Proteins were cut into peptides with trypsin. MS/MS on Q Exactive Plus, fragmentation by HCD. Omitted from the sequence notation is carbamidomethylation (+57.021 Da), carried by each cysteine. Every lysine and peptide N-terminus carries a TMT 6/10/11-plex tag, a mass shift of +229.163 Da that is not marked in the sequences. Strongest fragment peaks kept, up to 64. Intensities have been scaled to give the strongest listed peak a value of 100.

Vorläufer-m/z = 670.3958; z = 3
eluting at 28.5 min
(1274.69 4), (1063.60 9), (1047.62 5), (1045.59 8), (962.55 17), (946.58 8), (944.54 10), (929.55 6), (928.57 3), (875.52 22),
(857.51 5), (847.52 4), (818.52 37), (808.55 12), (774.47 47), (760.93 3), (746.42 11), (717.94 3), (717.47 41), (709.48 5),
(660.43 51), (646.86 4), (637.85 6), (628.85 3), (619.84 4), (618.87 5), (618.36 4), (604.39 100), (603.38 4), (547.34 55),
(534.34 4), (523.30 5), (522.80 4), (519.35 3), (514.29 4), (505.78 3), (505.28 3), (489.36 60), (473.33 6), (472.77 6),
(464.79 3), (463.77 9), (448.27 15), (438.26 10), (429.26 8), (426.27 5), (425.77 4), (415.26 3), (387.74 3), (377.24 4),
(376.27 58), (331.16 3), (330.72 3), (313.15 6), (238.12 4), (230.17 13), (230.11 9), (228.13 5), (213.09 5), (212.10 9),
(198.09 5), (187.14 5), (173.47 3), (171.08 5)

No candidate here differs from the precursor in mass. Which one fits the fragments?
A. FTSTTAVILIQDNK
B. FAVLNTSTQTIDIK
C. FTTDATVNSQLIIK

Selected: B, FAVLNTSTQTIDIK.

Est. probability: 0.99
Fragment matches:
212.10,internal TQ-H2O
228.13,internal LN
230.11,internal TQ
230.17,tag ion
313.15,internal TQT-H2O
331.16,internal TQT
376.27,y1+
377.24,b1+
448.27,b2+
464.79,y6-H2O++
489.36,y2+
519.35,a3+
547.34,b3+
604.39,y3+
660.43,b4+
717.47,y4+
774.47,b5+
818.52,y5+
847.52,a6+
857.51,b6-H2O+
875.52,b6+
928.57,y6-H2O+
929.55,y6-NH3+
944.54,b7-H2O+
946.58,y6+
962.55,b7+
1045.59,b8-H2O+
1047.62,y7+
1063.60,b8+
1274.69,b10-H2O+